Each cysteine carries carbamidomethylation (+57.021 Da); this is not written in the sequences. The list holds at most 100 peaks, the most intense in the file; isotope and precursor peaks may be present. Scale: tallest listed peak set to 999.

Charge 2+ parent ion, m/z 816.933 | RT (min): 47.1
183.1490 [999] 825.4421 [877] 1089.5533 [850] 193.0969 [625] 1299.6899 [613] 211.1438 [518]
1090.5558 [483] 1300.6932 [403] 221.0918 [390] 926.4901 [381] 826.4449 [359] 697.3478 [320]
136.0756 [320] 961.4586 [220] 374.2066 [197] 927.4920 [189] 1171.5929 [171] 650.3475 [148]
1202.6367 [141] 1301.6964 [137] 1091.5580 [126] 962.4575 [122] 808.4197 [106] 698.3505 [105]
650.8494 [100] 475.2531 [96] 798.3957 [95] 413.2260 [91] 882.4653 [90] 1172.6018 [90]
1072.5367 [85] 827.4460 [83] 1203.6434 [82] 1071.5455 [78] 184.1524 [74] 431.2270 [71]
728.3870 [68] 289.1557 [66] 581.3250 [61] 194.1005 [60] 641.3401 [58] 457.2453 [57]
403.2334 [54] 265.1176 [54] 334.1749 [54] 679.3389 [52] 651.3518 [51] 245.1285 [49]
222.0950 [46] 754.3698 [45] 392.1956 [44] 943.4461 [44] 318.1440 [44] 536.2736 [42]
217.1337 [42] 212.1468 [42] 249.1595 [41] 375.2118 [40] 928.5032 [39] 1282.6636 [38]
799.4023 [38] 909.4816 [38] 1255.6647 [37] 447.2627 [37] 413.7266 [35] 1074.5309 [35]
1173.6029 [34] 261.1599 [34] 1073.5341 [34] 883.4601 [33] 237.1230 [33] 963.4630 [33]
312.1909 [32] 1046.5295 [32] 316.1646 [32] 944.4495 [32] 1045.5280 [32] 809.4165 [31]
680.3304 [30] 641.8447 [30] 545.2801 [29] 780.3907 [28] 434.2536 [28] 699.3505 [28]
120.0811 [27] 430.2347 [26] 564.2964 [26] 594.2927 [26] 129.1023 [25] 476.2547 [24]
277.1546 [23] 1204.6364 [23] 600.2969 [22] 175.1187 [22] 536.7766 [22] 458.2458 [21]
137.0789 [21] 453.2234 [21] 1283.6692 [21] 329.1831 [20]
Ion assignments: 183.1490 (int IP-28) | 825.4421 (y6) | 1089.5533 (y8) | 193.0969 (a2) | 1299.6899 (y10) | 211.1438 (int IP) | 1090.5558 (y8+i) | 1300.6932 (y10+i) | 221.0918 (b2) | 926.4901 (y7) | 826.4449 (y6+i) | 136.0756 (Imm-Y) | 374.2066 (int YIP) | 927.4920 (y7+i) | 650.3475 (y10(2+)) | 1202.6367 (y9) | 1301.6964 (y10+2i) | 1091.5580 (y8+2i) | 808.4197 (b7) | 650.8494 (y10(2+)+i) | 475.2531 (int PIYT) | 413.2260 (y6(2+)) | 827.4460 (y6+2i) | 1203.6434 (y9+i) | 1071.5455 (y8-18) | 184.1524 (int IP-28+i) | 431.2270 (b4) | 728.3870 (y5) | 581.3250 (y4) | 194.1005 (a2+i) | 641.3401 (y10-18(2+)) | 403.2334 (a4) | 265.1176 (int YT) | 334.1749 (b3) | 679.3389 (int PFFMR) | 651.3518 (y10(2+)+2i) | 245.1285 (int PF) | 222.0950 (b2+i) | 392.1956 (int PFF) | 536.2736 (y8-18(2+)) | 217.1337 (int PF-28) | 212.1468 (int IP+i) | 249.1595 (int YI-28) | 375.2118 (int YIP+i) | 928.5032 (y7+2i) | 1282.6636 (y10-17) | 413.7266 (y6(2+)+i) | 237.1230 (int YT-28) | 316.1646 (b3-18) | 809.4165 (b7+i) | 641.8447 (y10-18(2+)+i) | 545.2801 (y8(2+)) | 434.2536 (y3) | 120.0811 (Imm-F) | 564.2964 (y4-17) | 129.1023 (y1-18) | 476.2547 (int PIYT+i) | 277.1546 (int YI) | 1204.6364 (y9+2i) | 536.7766 (y8-18(2+)+i) | 137.0789 (Imm-Y+i) | 1283.6692 (y10-17+i)
Match: GYIPIYTPFFMRK (99%)
PTMs: none | Chemical formula: C81H117N17O17S | Calculated monoisotopic mass: 1631.8534 Da | Explained intensity: 81% | Cleavages seen: 9 of 12 | Protein match: Serine--tRNA ligase, cytoplasmic (SARS1, P49591) | Observed mass: 1631.851 Da | Order not shown by the fragments: G1-Y2, M11-K13

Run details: The sample comes from Homo sapiens. Peptides were produced with trypsin as the protease. The data were collected using HCD fragmentation.